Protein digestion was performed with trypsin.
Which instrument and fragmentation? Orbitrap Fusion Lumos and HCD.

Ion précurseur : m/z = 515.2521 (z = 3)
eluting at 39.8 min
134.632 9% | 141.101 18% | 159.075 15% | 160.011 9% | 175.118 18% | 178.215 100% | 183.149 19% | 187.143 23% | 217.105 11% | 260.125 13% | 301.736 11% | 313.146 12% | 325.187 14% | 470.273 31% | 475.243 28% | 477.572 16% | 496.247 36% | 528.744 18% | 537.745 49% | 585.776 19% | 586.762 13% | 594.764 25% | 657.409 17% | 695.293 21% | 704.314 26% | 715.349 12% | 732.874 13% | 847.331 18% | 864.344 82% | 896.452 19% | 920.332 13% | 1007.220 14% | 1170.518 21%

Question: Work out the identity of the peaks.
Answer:
y1 +R 175.12
y3 +HY 475.24
y5 +ND 704.31
y6 +C[Carbamidomethyl] 864.34
y8++ +PI 537.75
y9++ +N 594.76
b3 +K[GG]IN 470.27
y8-H2O++ 528.74
y9-H2O 1170.52
int INP 325.19

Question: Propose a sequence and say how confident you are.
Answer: K[GG]INPIC[Carbamidomethyl]NDHYR, secure